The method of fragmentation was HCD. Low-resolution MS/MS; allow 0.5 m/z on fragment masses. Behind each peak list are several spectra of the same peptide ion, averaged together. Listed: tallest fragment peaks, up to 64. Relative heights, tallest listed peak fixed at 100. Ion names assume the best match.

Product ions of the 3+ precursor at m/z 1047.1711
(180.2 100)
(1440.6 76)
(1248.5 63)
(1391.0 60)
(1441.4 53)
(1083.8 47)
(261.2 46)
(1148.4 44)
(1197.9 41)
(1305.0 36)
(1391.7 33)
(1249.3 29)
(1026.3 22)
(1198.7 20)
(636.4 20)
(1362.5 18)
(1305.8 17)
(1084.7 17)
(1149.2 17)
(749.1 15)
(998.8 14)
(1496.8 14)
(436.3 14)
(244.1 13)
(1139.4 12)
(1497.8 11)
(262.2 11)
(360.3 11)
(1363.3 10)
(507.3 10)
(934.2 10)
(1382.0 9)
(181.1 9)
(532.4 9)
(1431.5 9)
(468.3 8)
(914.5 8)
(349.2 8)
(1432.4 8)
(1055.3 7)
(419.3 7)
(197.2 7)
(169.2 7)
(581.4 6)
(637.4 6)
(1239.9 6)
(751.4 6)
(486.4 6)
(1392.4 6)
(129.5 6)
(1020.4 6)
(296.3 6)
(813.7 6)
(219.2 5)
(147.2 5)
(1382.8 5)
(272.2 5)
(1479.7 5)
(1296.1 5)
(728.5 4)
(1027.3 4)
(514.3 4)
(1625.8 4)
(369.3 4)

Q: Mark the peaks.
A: 147.2 y1 | 244.1 y2-H2O or b2-NH3 | 261.2 b2 | 349.2 y3 | 360.3 b3 | 419.3 y4-NH3 | 436.3 y4 | 507.3 y5 | 532.4 b5 | 636.4 y6 | 637.4 y6 isotope | 728.5 b7-H2O | 749.1 y13 2+ or b14-H2O 2+ | 751.4 y7 | 914.5 y8 | 934.2 y16 2+ | 998.8 y17 2+ | 1055.3 y18 2+ | 1083.8 y19 2+ | 1148.4 y20 2+ | 1197.9 y21 2+ | 1248.5 y22 2+ | 1305.0 y23 2+ | 1362.5 y24 2+ | 1391.0 y25 2+ | 1440.6 y26 2+ | 1479.7 y13-NH3 | 1496.8 y13 | 1497.8 y13 isotope | 1625.8 y14

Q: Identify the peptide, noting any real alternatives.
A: LM(ox)VGDLTVEGIEQLEPSREIYDEASSDK
P(correct): 99%
Other possibilities: n/a